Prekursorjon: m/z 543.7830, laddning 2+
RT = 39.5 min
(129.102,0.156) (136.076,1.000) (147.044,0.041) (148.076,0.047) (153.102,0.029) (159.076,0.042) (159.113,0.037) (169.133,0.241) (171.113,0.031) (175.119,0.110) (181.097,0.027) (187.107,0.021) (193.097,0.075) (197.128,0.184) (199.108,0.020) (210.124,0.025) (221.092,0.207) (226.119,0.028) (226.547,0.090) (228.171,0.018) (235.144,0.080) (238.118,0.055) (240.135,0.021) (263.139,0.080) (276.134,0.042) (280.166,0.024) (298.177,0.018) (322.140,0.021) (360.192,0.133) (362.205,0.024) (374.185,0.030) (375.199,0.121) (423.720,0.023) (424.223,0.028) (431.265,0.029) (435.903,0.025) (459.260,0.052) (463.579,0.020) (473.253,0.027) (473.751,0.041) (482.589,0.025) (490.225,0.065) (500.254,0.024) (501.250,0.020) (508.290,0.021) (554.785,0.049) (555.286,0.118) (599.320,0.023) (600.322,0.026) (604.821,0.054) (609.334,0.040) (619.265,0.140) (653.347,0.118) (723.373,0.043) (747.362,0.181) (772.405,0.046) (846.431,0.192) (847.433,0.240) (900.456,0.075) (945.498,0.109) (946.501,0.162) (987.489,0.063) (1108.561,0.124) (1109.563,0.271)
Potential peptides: {"VSGAYTYIGR": 0.85, "another sequence or form": 0.15}
Mods: none
Molecular formula: C49H75N13O15
Error: +0.8 ppm
Bond coverage: 6 of 9
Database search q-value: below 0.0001
Protein: Periplasmic protein involved in polysaccharide export (Ferpe_0100, H9U9R9)
Residues: 184-193
Species: Fervidobacterium pennivorans
Precursor neutral mass: 1085.551 Da
Labelled peaks:
136.076  immonium Y
175.119  y1
900.456  y8
987.489  y9
772.405  y6
609.334  y5
159.113  a2
226.119  b3-18
187.107  b2
508.290  y4

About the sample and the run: The sample comes from Fervidobacterium pennivorans DSM 9078. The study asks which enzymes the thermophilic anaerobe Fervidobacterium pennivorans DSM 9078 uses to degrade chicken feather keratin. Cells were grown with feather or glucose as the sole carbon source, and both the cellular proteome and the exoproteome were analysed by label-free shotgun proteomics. Sample conditions: strain: DSM 9078; genome: CP003260. The protease here was trypsin. The mass spectrometer was Orbitrap Exploris 480.